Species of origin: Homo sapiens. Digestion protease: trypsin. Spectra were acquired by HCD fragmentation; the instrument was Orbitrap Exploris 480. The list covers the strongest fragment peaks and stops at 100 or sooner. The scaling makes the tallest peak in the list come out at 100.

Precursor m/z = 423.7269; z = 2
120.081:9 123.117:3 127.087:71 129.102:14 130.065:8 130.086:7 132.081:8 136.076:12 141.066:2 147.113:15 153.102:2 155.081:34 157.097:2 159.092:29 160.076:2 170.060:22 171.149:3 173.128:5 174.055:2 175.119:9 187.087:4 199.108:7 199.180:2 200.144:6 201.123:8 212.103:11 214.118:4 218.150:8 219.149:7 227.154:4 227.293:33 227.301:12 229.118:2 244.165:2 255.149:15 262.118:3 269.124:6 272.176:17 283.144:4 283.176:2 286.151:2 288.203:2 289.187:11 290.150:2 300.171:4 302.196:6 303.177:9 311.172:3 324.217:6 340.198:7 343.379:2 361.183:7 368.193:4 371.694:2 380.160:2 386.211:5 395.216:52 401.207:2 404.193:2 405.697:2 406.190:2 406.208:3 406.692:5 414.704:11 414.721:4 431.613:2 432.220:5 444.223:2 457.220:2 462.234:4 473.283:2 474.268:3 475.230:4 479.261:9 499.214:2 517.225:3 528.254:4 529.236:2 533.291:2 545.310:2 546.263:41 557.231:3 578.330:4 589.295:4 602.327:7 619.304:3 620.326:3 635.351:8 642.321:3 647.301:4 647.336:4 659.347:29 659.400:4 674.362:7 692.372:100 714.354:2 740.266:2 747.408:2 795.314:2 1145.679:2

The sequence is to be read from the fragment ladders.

Taking the precursor at m/z 423.7269 with its charge of 2+, we get a neutral mass of 845.439 Da.

y-ion ladder, read starting at the C-terminus, from H2O plus a proton (19.018):
y1 147.113: +128.095 = K
y2 218.150: +71.037 = A
y3 289.187: +71.037 = A
y4 479.261: +190.074 = W(+3.99)
y5 578.330: +99.069 = V
y6 635.351: +57.021 = G
y7 692.372: +57.021 = G
From the end of the y ladder to the whole peptide (MH+): 154.07 = maybe G + P; order not shown

b series, N-terminal residue first, counted from a proton (1.007):
b2 155.081: +154.074 = maybe G + P; order not shown
b3 212.103: +57.022 = G
b4 269.124: +57.021 = G
b5 368.193: +99.069 = V

So far the sequence reads [gap 154.074]GGVW(kyn)AAK, with masses in place of the unread parts.

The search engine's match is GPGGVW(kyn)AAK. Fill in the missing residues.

The gap of 154.074 is GP, calculated 154.074.
The whole peptide comes to 845.440 Da, against 845.439 measured.

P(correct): 0.90
What each peak is: [(127.087, "a2"), (129.102, "y1-H2O"), (130.086, "y1-NH3"), (147.113, "y1"), (155.081, "b2"), (157.097, "int(GV)"), (159.092, "imm W"), (201.123, "y2-NH3"), (212.103, "b3"), (214.118, "int(GGV)"), (218.150, "y2"), (262.118, "int(W(kyn)A)"), (269.124, "b4"), (289.187, "y3"), (290.150, "int(VW(kyn))"), (311.172, "int(PGGV)"), (340.198, "a5"), (368.193, "b5"), (395.216, "y8++"), (404.193, "int(GGVW(kyn))"), (414.721, "precursor-H2O++"), (462.234, "y4-NH3"), (479.261, "y4"), (578.330, "y5"), (635.351, "y6"), (692.372, "y7")]